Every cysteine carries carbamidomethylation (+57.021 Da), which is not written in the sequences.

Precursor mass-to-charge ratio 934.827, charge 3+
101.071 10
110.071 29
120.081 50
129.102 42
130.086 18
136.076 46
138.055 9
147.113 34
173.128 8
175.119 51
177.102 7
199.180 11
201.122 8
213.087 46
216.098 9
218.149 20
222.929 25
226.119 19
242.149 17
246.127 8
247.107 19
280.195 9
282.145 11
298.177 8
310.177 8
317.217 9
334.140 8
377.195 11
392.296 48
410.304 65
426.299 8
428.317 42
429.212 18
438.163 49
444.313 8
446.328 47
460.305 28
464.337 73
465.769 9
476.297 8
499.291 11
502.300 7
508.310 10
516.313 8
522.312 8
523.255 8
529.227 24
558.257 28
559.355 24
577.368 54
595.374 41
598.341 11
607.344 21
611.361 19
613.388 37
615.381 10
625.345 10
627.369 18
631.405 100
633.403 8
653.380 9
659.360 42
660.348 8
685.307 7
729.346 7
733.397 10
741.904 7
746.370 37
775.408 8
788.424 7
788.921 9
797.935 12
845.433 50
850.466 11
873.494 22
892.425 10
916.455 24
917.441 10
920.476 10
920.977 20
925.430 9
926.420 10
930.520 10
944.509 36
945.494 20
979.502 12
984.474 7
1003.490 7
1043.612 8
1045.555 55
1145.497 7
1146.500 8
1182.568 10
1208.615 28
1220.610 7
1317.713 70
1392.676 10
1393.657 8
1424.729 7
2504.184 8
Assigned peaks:
ion	m/z
Q immonium	101.071
H immonium	110.071
F immonium	120.081
y(1)-H2O	129.102
y(1)-NH3	130.086
Y immonium	136.076
y(1)	147.113
y(2)-NH3	201.122
y(2)	218.149
int(AVA)	242.149
b(5)-H2O²⁺	298.177
y(3)	317.217
b(8)²⁺	465.769
b(4)	476.297
y(5)	502.300
b(9)²⁺	522.312
b(11)-H2O²⁺	607.344
y(7)-NH3	729.346
b(13)²⁺	733.397
y(7)	746.370
b(14)-H2O²⁺	788.424
b(14)-NH3²⁺	788.921
y(8)	845.433
b(7)	873.494
b(16)-H2O²⁺	920.476
b(16)-NH3²⁺	920.977
b(8)	930.520
y(9)	944.509
b(9)	1043.612
y(10)	1045.555
y(11)	1208.615
Best hit: KPIHHFLGISTFSQYTVVDENAVAK with an M+1 precursor
Estimated confidence: 90%
Chemical formula: C129H197N33O37
Calculated mass: 2800.4548 Da
Intensity explained: 32%
Bond coverage: 14 of 24
From protein: Alcohol dehydrogenase 1A (ADH1A, P07327)
Species: Homo sapiens

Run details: The sample was prepared from Homo sapiens. Digest: trypsin. Fragmentation was done with HCD.